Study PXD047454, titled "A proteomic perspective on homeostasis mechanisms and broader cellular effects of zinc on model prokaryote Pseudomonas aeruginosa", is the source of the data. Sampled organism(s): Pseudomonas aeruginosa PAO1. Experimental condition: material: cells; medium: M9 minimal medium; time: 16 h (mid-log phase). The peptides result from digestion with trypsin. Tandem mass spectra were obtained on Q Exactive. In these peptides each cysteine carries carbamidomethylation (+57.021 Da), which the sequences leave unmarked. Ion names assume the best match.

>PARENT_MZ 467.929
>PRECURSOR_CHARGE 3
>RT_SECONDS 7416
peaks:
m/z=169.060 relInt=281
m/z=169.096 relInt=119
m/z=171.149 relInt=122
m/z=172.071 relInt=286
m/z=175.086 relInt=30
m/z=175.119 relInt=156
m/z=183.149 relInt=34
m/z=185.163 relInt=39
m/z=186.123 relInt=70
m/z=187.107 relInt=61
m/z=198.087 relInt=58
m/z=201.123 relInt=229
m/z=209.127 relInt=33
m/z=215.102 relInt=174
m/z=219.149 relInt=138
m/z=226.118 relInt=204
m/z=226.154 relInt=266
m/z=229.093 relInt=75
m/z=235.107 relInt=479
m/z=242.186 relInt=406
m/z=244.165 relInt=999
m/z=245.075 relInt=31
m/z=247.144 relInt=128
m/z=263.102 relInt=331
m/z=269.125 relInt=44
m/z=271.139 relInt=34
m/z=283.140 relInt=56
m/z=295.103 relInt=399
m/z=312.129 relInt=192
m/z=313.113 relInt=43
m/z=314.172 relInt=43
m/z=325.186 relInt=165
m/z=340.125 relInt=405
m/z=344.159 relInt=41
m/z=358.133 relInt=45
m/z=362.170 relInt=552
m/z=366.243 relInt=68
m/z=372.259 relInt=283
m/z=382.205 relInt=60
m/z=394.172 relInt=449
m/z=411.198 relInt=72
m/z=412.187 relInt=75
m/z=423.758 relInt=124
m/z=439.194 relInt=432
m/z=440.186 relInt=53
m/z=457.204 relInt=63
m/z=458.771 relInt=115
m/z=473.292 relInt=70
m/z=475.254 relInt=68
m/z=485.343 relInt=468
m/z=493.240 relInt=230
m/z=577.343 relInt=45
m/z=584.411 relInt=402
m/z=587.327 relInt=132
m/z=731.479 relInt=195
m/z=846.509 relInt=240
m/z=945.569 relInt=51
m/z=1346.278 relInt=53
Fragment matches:
- y2, 244.165
- y3, 372.259
- y4, 485.343
- y5, 584.411
- y6, 731.479
- y6^2, 366.243
- y7, 846.509
- y7^2, 423.758
- y8, 945.569
- y8^2, 473.292
- b4, 358.133
- b5, 457.204
- y2-H2O, 226.154
- b2-H2O, 169.060
- b4-H2O, 340.125
- b5-H2O, 439.194
- GGN internal, 229.093
- GNV internal, 271.139
- VVD internal, 314.172
- VDF internal, 362.170
- DFVL internal, 475.254
Sequence: EGGNVVDFVLKPK, probability 99%
Molecular formula: C64H104N16O19 | Calculated monoisotopic mass: 1400.7664 Da | Bond coverage: 8 of 12 | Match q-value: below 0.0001